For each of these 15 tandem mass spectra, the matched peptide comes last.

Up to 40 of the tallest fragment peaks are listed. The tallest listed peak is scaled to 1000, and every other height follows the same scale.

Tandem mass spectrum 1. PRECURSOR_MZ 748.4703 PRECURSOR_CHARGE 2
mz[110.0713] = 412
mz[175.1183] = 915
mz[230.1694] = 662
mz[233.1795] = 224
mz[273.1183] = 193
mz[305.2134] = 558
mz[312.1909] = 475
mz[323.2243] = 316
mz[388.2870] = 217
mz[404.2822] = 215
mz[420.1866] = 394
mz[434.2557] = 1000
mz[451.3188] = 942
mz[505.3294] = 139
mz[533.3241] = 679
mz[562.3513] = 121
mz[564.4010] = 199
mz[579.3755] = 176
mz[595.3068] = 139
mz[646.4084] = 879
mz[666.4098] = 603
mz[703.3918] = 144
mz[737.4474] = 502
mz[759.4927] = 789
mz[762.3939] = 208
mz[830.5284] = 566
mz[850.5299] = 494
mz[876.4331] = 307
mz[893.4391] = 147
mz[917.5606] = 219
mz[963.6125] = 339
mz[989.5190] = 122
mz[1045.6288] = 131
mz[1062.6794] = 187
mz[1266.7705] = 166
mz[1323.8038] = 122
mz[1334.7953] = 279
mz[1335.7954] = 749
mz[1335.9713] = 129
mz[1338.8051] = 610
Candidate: [+304.2071]-EVLLASQK[+304.2071] [99%]
PTMs: a TMTpro tag on the N-terminus and a TMTpro tag on K8; Monoisotopic mass: 1494.9267 Da; Protein's organism: Mus musculus
Fragment ions: y1 at 451.3188 | y2 at 579.3755 | y3 at 666.4098 | y4 at 737.4474 | y5 at 850.5299 | y6 at 963.6125 | y7 at 1062.6794 | b1 at 434.2557 | b2 at 533.3241 | b3 at 646.4084 | b4 at 759.4927 | b5 at 830.5284 | b6 at 917.5606 | y2-NH3 at 562.3513 | a2 at 505.3294 | tag ion at 305.2134

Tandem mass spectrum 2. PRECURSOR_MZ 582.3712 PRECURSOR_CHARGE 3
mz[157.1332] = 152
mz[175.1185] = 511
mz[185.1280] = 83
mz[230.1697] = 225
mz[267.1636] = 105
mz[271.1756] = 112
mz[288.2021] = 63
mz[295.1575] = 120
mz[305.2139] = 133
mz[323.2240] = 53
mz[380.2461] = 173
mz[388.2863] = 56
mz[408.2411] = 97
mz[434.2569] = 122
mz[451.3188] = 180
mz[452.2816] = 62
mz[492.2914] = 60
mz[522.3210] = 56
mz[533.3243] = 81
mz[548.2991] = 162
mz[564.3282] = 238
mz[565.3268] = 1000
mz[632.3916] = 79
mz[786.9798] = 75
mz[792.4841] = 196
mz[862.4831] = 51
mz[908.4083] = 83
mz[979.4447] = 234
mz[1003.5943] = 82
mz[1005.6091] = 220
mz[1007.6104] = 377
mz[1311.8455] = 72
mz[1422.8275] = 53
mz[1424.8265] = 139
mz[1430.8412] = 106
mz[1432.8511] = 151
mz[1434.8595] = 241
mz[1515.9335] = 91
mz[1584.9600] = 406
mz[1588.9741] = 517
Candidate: [+304.2071]-EVVTEK[+304.2071]K[+304.2071] [90%]
PTMs: a TMTpro tag on the N-terminus, a TMTpro tag on K6 and a TMTpro tag on K7; Monoisotopic mass: 1744.0916 Da; Protein's organism: Mus musculus
Fragment ions: y1 at 451.3188 | y6 at 1311.8455 | b1 at 434.2569 | b2 at 533.3243 | b3 at 632.3916 | b5 at 862.4831 | tag ion at 305.2139

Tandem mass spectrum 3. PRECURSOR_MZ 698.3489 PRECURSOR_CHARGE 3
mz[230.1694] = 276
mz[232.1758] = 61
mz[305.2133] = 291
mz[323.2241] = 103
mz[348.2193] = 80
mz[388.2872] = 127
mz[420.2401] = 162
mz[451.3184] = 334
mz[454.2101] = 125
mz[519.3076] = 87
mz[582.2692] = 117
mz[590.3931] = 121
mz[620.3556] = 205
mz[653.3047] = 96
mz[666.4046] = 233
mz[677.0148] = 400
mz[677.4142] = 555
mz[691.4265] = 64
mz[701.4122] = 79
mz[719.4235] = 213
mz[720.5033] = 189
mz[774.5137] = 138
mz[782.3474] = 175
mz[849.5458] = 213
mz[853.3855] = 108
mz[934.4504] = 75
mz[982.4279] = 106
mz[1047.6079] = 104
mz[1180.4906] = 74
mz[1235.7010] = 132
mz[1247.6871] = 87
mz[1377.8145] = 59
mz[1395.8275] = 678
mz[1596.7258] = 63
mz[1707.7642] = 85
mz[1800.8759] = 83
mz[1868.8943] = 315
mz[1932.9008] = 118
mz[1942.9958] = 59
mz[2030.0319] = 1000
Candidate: [+304.2071]-C[+45.9877]QAEAEM[+15.9949]DEIRK[+304.2071] [90%]
Protein's organism: Mus musculus
Fragment ions: y1 at 451.3184 | y3 at 720.5033 | y4 at 849.5458 | b1 at 454.2101 | b2 at 582.2692 | b3 at 653.3047 | b4 at 782.3474 | b5 at 853.3855 | b6 at 982.4279 | y2-NH3 at 590.3931 | y6-CH4SO at 1047.6079 | y8-CH4SO at 1247.6871 | b8-CH4SO at 1180.4906 | prec-CH4SO 3+ at 677.0148 | tag ion at 305.2133

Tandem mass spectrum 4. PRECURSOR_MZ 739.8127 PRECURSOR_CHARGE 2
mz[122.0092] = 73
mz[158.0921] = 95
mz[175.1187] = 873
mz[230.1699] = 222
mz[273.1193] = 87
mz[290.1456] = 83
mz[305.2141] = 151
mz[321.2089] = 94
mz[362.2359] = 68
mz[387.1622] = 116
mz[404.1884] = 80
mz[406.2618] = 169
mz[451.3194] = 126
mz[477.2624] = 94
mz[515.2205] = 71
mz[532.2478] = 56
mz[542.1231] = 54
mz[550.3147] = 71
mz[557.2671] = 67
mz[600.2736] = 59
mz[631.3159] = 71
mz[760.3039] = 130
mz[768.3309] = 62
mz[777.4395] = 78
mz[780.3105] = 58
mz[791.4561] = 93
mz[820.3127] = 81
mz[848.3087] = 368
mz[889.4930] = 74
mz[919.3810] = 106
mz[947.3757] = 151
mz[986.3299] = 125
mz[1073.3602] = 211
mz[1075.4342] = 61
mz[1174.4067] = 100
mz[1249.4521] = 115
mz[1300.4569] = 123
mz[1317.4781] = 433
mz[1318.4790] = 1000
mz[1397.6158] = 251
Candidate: [+304.2071]-TSGC[+45.9877]C[+45.9877]VQNDR [90%]
Protein's organism: Mus musculus
Fragment ions: y1 at 175.1187 | y2 at 290.1456 | y3 at 404.1884 | y4 at 532.2478 | y5 at 631.3159 | y6 at 780.3105 | y8 at 986.3299 | y9 at 1073.3602 | b1 at 406.2618 | b3 at 550.3147 | b5 at 848.3087 | b6 at 947.3757 | b7 at 1075.4342 | y1-NH3 at 158.0921 | y2-NH3 at 273.1193 | y3-NH3 at 387.1622 | y4-NH3 at 515.2205 | a5 at 820.3127 | a6 at 919.3810 | tag ion at 305.2141

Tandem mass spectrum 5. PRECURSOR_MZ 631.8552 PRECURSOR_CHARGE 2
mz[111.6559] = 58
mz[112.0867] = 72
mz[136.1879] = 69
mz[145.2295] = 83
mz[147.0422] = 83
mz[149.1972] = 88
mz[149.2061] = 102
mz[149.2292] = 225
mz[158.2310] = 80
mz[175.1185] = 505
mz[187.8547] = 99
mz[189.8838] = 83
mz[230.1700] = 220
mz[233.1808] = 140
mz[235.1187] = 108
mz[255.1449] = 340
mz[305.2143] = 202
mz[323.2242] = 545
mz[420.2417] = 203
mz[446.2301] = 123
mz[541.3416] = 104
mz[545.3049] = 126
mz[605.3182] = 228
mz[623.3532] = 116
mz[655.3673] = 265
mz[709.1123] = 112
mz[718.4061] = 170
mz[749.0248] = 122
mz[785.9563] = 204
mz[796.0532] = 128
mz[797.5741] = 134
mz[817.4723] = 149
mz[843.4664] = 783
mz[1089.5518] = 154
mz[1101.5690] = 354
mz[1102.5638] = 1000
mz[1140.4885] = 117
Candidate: [+304.2071]-DGQLVSSPR [98%]
PTMs: a TMTpro tag on the N-terminus; Monoisotopic mass: 1261.6951 Da; Protein's organism: Mus musculus
Fragment ions: y1 at 175.1185 | y4 at 446.2301 | y5 at 545.3049 | y8 at 843.4664 | b1 at 420.2417 | b3 at 605.3182 | b4 at 718.4061 | b5 at 817.4723 | y2-NH3 at 255.1449 | Imm-R-NH3 at 112.0867 | tag ion at 305.2143

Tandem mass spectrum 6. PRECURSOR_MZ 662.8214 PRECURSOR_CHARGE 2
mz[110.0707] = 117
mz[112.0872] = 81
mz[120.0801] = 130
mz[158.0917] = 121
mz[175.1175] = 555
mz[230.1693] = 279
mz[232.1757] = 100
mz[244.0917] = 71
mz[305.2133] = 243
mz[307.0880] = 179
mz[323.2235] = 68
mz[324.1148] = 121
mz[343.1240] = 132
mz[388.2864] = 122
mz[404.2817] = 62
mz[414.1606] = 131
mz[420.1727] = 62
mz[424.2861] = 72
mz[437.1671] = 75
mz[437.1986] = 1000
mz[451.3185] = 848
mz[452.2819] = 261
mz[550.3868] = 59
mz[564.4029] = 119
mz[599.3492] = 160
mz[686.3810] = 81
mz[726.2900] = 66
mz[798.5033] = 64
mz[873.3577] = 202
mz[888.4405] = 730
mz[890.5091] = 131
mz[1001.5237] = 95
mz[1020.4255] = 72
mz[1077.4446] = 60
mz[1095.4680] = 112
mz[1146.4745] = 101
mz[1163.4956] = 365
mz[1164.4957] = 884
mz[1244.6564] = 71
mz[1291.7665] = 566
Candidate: [+304.2071]-FFSSDIC[+45.9877]R [90%]
Protein's organism: Mus musculus
Fragment ions: y1 at 175.1175 | y2 at 324.1148 | y3 at 437.1986 | y6 at 726.2900 | y7 at 873.3577 | b1 at 452.2819 | b2 at 599.3492 | b3 at 686.3810 | b5 at 888.4405 | b6 at 1001.5237 | y1-NH3 at 158.0917 | y2-NH3 at 307.0880 | y3-NH3 at 420.1727 | a1 at 424.2861 | FSSD internal at 437.1671 | Imm-R-NH3 at 112.0872 | Imm-F at 120.0801 | tag ion at 305.2133

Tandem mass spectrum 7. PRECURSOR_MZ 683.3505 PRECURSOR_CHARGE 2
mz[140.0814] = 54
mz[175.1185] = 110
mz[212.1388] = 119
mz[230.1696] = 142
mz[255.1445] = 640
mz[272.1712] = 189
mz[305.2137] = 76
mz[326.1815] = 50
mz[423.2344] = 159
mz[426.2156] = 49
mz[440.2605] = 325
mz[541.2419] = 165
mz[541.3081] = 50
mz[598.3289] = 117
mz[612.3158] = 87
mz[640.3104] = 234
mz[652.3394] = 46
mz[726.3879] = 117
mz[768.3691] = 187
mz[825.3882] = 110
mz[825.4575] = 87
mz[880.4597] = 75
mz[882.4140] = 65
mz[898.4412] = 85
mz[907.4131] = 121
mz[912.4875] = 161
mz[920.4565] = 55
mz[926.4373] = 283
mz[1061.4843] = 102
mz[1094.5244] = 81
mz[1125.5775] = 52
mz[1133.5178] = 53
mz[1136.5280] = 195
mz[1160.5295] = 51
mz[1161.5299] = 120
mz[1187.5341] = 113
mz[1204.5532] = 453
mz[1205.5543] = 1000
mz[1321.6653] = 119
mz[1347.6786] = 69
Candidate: [+304.2071]-C[+45.9877]SVQGTPAPR [90%]
Protein's organism: Mus musculus
Fragment ions: y1 at 175.1185 | y2 at 272.1712 | y4 at 440.2605 | y5 at 541.3081 | y6 at 598.3289 | y7 at 726.3879 | y8 at 825.4575 | y9 at 912.4875 | b2 at 541.2419 | b3 at 640.3104 | b4 at 768.3691 | b5 at 825.3882 | b6 at 926.4373 | b8 at 1094.5244 | y2-NH3 at 255.1445 | y3-NH3 at 326.1815 | y4-NH3 at 423.2344 | a1 at 426.2156 | a3 at 612.3158 | a6 at 898.4412 | tag ion at 305.2137

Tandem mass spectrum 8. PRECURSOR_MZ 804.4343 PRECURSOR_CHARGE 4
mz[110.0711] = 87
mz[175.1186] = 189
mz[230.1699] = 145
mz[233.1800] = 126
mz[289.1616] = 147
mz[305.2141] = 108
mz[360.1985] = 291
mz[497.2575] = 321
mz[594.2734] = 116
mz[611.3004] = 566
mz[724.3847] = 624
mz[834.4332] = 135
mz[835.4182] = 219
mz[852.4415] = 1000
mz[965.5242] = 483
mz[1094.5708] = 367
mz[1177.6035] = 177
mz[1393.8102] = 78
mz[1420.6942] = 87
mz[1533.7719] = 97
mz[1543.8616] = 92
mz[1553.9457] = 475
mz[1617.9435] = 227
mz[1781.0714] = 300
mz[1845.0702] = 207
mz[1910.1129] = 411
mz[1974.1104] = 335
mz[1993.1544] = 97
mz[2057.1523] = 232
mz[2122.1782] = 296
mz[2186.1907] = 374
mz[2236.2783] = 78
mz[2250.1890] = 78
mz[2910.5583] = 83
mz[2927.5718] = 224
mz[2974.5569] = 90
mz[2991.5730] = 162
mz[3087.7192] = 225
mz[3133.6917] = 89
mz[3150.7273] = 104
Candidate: [+304.2071]-K[+304.2071]K[+304.2071]M[+15.9949]EGDLNEM[+15.9949]EIQLNHANR [99%]
PTMs: a TMTpro tag on the N-terminus, a TMTpro tag on K1, a TMTpro tag on K2, oxidation on M3 and oxidation on M10; Monoisotopic mass: 3213.7056 Da
Fragment ions: y1 at 175.1186 | y2 at 289.1616 | y3 at 360.1985 | y4 at 497.2575 | y5 at 611.3004 | y6 at 724.3847 | y7 at 852.4415 | y8 at 965.5242 | y9 at 1094.5708 | b6 at 1617.9435 | b8 at 1845.0702 | b9 at 1974.1104 | b11 at 2250.1890 | y5-NH3 at 594.2734 | y7-NH3 at 835.4182 | y10-CH4SO at 1177.6035 | y12-CH4SO at 1420.6942 | y13-CH4SO at 1533.7719 | b6-CH4SO at 1553.9457 | b8-CH4SO at 1781.0714 | b9-CH4SO at 1910.1129 | b10-CH4SO at 2057.1523 | b11-CH4SO at 2186.1907 | Imm-H at 110.0711 | tag ion at 305.2141

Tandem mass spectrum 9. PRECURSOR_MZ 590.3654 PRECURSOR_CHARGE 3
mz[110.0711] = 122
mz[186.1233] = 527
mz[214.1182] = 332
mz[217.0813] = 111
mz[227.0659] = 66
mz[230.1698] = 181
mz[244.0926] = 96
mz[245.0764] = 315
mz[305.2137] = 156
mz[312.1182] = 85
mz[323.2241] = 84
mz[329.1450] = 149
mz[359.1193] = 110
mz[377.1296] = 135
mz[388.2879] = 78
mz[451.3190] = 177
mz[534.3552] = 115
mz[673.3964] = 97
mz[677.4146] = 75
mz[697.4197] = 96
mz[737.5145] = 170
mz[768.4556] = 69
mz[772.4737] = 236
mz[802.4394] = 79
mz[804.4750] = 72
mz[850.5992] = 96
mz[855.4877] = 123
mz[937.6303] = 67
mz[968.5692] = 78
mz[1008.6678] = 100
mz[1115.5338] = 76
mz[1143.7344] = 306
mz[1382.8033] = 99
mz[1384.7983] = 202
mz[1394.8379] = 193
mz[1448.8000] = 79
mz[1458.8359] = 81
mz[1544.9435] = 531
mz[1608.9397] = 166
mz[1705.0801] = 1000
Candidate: [+304.2071]-K[+304.2071]ISAYM[+15.9949]K[+304.2071] [90%]
PTMs: a TMTpro tag on the N-terminus, a TMTpro tag on K1, oxidation on M6 and a TMTpro tag on K7; Monoisotopic mass: 1768.0739 Da
Fragment ions: y1 at 451.3190 | b1 at 737.5145 | b2 at 850.5992 | b3 at 937.6303 | b4 at 1008.6678 | y2-CH4SO at 534.3552 | y3-CH4SO at 697.4197 | y4-CH4SO at 768.4556 | y5-CH4SO at 855.4877 | y6-CH4SO at 968.5692 | tag ion at 305.2137

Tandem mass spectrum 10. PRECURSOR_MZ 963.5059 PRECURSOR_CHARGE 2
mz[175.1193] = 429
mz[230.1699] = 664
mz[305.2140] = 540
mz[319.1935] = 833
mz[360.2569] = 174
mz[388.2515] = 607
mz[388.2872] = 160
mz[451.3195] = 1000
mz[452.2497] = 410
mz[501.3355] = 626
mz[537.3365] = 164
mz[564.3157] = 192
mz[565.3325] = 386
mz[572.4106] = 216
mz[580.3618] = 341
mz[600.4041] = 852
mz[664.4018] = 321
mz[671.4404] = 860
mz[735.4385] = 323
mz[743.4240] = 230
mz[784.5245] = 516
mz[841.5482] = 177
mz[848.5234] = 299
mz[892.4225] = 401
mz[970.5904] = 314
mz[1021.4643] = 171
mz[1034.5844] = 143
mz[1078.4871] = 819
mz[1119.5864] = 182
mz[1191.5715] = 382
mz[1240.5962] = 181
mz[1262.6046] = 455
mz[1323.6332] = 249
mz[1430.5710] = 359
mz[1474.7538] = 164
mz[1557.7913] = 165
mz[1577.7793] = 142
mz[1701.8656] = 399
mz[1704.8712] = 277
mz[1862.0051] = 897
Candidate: [+304.2071]-M[+15.9949]LVALGEC[+45.9877]YEK[+304.2071] [90%]
Protein's organism: Mus musculus
Fragment ions: y1 at 451.3195 | y2 at 580.3618 | y3 at 743.4240 | y4 at 892.4225 | y5 at 1021.4643 | y6 at 1078.4871 | y7 at 1191.5715 | y8 at 1262.6046 | y10 at 1474.7538 | b1 at 452.2497 | b2 at 565.3325 | b3 at 664.4018 | b4 at 735.4385 | b5 at 848.5234 | b7 at 1034.5844 | b2-CH4SO at 501.3355 | b3-CH4SO at 600.4041 | b4-CH4SO at 671.4404 | b5-CH4SO at 784.5245 | b6-CH4SO at 841.5482 | b7-CH4SO at 970.5904 | b8-CH4SO at 1119.5864 | a2 at 537.3365 | tag ion at 305.2140

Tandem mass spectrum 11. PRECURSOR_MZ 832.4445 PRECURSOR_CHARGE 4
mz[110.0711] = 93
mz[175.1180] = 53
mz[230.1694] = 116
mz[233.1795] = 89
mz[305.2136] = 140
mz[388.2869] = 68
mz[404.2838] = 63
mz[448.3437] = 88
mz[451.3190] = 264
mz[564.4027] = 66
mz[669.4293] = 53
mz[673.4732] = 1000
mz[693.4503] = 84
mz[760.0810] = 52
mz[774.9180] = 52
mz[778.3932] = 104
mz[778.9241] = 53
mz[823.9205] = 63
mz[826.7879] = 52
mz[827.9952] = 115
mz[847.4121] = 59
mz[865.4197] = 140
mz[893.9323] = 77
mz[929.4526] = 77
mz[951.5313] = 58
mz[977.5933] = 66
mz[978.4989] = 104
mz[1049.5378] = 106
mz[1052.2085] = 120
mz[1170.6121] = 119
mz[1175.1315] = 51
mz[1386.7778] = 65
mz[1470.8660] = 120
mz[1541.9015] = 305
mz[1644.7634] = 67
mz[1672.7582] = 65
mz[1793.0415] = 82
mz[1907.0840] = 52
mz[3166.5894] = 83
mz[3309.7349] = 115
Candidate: [+304.2071]-QTEDSLANEQDHLASK[+304.2071]EEELK[+304.2071] [99%]
PTMs: a TMTpro tag on the N-terminus, a TMTpro tag on K16 and a TMTpro tag on K21; Monoisotopic mass: 3325.7459 Da; Protein's organism: Mus musculus
Fragment ions: y1 at 451.3190 | y2 at 564.4027 | y3 at 693.4503 | y5 at 951.5313 | y7 at 1470.8660 | y8 at 1541.9015 | y9 2+ at 827.9952 | y11 at 1907.0840 | y14 3+ at 760.0810 | y15 2+ at 1175.1315 | b4 at 778.3932 | b5 at 865.4197 | b6 at 978.4989 | b7 at 1049.5378 | b12 at 1672.7582 | b5-H2O at 847.4121 | Imm-H at 110.0711 | tag ion at 305.2136

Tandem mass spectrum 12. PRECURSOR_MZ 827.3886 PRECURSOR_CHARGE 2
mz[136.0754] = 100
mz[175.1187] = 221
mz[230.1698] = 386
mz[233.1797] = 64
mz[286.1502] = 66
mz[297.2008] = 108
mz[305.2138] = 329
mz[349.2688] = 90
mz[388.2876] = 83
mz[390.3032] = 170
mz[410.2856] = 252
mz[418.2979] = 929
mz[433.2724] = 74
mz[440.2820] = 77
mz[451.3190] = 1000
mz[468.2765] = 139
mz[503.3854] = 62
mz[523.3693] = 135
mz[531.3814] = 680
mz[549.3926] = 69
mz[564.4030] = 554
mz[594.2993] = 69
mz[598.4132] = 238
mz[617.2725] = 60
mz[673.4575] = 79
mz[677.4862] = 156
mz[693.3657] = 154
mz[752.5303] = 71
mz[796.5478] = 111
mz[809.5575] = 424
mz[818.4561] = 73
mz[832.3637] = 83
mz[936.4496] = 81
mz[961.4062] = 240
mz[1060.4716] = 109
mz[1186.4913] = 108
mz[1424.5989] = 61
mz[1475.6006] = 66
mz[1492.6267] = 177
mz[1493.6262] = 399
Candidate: [+304.2071]-YC[+45.9877]TNEVYQQR [90%]
Protein's organism: Mus musculus
Fragment ions: y1 at 175.1187 | y4 at 594.2993 | y5 at 693.3657 | y7 at 936.4496 | y9 at 1186.4913 | b1 at 468.2765 | b2 at 617.2725 | b4 at 832.3637 | b5 at 961.4062 | b6 at 1060.4716 | y2-NH3 at 286.1502 | a1 at 440.2820 | Imm-Y at 136.0754 | tag ion at 305.2138

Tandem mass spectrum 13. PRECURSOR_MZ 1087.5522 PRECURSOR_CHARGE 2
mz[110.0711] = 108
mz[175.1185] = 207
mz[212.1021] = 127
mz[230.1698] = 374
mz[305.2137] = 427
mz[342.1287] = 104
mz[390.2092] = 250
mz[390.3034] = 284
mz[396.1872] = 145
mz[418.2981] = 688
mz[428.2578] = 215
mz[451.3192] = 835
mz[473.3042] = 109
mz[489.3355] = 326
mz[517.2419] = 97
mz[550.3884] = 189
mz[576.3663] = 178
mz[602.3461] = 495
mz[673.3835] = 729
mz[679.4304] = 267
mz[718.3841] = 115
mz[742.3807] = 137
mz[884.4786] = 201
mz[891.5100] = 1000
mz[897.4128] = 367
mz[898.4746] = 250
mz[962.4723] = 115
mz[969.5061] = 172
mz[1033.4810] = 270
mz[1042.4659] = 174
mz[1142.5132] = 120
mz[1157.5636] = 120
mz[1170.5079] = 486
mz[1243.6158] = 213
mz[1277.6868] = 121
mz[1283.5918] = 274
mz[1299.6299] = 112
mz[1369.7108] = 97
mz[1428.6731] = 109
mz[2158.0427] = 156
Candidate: [+304.2071]-LASGC[+45.9877]DGSEIPDEVK[+304.2071] [90%]
Protein's organism: Mus musculus
Fragment ions: y1 at 451.3192 | y2 at 550.3884 | y3 at 679.4304 | y5 at 891.5100 | y9 at 1277.6868 | b1 at 418.2981 | b2 at 489.3355 | b3 at 576.3663 | b6 at 897.4128 | b9 at 1170.5079 | b10 at 1283.5918 | a1 at 390.3034 | a9 at 1142.5132 | PDE internal at 342.1287 | tag ion at 305.2137

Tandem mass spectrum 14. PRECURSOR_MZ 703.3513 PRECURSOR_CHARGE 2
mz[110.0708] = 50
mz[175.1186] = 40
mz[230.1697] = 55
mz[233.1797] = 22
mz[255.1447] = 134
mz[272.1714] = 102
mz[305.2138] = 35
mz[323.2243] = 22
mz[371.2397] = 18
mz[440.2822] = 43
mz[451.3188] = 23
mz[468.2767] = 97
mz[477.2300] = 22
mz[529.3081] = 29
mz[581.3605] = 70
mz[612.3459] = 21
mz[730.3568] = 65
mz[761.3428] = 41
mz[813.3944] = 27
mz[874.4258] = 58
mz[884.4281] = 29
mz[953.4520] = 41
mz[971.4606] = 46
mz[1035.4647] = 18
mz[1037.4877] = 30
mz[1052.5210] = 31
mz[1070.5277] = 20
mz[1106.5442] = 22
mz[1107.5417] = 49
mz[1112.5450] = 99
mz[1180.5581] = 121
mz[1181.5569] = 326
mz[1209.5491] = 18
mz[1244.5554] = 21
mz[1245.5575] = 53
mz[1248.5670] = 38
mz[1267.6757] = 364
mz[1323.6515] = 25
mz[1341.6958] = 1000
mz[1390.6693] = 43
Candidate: [+304.2071]-YLC[+45.9877]M[+15.9949]ASVPR [90%]
Protein's organism: Mus musculus
Fragment ions: y1 at 175.1186 | y2 at 272.1714 | y3 at 371.2397 | y5 at 529.3081 | b1 at 468.2767 | b2 at 581.3605 | b3 at 730.3568 | b6 at 1035.4647 | y2-NH3 at 255.1447 | y6-CH4SO at 612.3459 | y7-CH4SO at 761.3428 | y8-CH4SO at 874.4258 | b4-CH4SO at 813.3944 | b5-CH4SO at 884.4281 | b6-CH4SO at 971.4606 | b7-CH4SO at 1070.5277 | a1 at 440.2822 | tag ion at 305.2138

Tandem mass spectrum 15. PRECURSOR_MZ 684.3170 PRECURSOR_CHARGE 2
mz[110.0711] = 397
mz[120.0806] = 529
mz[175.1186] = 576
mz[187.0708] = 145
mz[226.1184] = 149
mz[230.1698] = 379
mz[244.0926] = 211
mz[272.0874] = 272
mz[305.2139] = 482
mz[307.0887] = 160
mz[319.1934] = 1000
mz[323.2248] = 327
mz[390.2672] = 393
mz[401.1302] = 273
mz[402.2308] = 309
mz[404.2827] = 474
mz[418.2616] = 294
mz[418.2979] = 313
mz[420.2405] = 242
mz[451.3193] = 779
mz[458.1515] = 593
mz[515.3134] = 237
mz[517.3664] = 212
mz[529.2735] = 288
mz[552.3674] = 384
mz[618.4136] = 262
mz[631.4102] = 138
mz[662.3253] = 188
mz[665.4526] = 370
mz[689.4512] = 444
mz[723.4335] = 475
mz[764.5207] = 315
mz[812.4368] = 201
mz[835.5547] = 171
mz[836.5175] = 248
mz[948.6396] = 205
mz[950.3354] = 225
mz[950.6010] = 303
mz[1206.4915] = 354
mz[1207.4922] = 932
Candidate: [+304.2071]-LGGYSC[+45.9877]IC[+45.9877]R [90%]
Protein's organism: Mus musculus
Fragment ions: y1 at 175.1186 | y8 at 950.3354 | b1 at 418.2979 | y2-NH3 at 307.0887 | tag ion at 305.2139

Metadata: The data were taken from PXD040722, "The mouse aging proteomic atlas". The analysed material came from Mus musculus. Cleavage enzyme: trypsin. Instrument for these spectra: Orbitrap Fusion Lumos.